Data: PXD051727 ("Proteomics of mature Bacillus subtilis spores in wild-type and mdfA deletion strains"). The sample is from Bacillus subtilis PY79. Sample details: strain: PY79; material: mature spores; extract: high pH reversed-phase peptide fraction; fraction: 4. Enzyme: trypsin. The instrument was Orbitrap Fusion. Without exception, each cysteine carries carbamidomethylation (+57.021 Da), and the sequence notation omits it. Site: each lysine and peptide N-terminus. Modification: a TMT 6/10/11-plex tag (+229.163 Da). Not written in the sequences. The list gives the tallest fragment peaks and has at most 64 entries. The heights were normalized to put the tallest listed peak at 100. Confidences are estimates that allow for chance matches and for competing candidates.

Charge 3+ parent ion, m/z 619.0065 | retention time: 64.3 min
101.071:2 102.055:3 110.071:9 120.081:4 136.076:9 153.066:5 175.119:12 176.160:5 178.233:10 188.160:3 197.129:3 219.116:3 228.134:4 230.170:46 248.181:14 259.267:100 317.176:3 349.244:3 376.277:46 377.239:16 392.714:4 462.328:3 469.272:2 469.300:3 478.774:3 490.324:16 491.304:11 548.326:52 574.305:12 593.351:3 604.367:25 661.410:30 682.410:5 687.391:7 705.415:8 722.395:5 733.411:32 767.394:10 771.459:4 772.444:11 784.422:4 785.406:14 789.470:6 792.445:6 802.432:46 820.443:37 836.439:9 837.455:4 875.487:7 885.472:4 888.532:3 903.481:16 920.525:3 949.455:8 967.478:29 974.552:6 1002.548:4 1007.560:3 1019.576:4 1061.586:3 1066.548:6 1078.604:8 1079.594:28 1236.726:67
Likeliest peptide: FLNESM[Oxidation]VQLGDK, probability 0.99
Modified residues: oxidation on M6; Calculated monoisotopic mass: 1853.9963 Da; Precursor error: +0.7 ppm; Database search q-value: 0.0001; Protein: Glycine--tRNA ligase beta subunit (glyS, P54381); Residues: 19-30; Taxon: Bacillus subtilis; Measured neutral mass: 1853.998 Da
Ion assignments: y3+ = 548.326 | b5-H2O+ = 802.432 | y1+ = 376.277 | tag ion = 230.170 | b5+ = 820.443 | b4+ = 733.411 | y4+ = 661.410 | b6+ = 967.478 | b3+ = 604.367 | b2+ = 490.324 | b1+ = 377.239 | b6-CH4SO+ = 903.481 | y5-NH3+ = 772.444 | y2+ = 491.304 | a4+ = 705.415 | y5+ = 789.470 | a5+ = 792.445 | b7+ = 1066.548 | imm F = 120.081 | b7-CH4SO+ = 1002.548 | y5-H2O+ = 771.459 | int(LN) = 228.134 | y6+ = 888.532 | imm E = 102.055 | a2+ = 462.328 | a1+ = 349.244 | imm Q = 101.071